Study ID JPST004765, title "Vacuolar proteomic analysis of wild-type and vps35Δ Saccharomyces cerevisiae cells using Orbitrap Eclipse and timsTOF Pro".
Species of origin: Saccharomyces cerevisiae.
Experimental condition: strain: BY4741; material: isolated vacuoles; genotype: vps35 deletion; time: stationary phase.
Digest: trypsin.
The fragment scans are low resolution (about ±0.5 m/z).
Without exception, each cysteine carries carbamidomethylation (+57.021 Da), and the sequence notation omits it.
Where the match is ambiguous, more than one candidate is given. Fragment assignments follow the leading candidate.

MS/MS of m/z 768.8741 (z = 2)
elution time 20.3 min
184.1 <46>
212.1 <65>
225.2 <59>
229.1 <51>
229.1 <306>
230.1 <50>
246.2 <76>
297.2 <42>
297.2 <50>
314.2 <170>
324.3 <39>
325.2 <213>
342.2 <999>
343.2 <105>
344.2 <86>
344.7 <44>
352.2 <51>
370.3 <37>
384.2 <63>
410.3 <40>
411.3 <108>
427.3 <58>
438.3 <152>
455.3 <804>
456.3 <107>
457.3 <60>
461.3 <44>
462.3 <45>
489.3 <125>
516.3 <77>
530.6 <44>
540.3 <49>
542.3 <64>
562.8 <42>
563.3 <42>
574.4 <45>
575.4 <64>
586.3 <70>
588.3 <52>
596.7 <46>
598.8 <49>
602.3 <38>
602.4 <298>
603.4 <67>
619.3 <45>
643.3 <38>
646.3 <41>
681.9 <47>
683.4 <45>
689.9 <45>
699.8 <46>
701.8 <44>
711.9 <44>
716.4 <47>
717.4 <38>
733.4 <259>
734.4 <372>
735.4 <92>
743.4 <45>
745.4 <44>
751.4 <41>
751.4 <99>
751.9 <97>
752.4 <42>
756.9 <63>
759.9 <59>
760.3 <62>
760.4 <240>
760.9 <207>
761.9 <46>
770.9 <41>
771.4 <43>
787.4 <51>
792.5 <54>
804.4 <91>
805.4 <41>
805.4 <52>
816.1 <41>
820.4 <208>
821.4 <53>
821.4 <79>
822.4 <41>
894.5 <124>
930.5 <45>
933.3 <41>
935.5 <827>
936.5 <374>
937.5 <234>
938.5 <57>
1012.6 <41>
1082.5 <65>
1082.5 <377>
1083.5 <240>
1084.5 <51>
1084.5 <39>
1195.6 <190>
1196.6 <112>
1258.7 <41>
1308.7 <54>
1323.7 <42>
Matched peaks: [(246.2, "y2 +AR"), (489.3, "y4 +NE"), (733.4, "y6 +PF"), (820.4, "y7 +S"), (935.5, "y8 +N[+0.9840]"), (1082.5, "y9 +F"), (1195.6, "y10 +L"), (1308.7, "y11 +I"), (711.9, "y12 2+ +N"), (229.1, "b2 +NN"), (342.2, "b3 +I"), (455.3, "b4 +L"), (602.4, "b5 +F"), (717.4, "b6 +N[+0.9840]"), (804.4, "b7 +S"), (619.3, "y5-NH3"), (716.4, "y6-NH3"), (212.1, "b2-NH3"), (324.3, "b3-H2O"), (325.2, "b3-NH3"), (438.3, "b4-NH3"), (787.4, "b7-NH3"), (314.2, "a3"), (427.3, "a4"), (574.4, "a5"), (456.3, "b4 M+1"), (603.4, "b5 M+1"), (805.4, "b7 M+1"), (821.4, "y7 M+1"), (936.5, "y8 M+1"), (1083.5, "y9 M+1"), (1196.6, "y10 M+1")]
Interpretation: NNILFN[+0.9840]SPFNEAR
ID confidence: 98%
Other contenders: -
Mods: deamidation on N6 | Formula: C68H101N19O22 | Calculated mass: 1535.7369 Da | Precursor mass error: -2.1 ppm | Cleavages seen: 9 of 12 | Protein: ATP-dependent bile acid permease (YBT1, P32386) | Location: 791-803 | Taxon: Saccharomyces cerevisiae | Neutral mass: 1535.734 Da | Order not fixed by the main ion series: P8-F9, N10-E11, A12-R13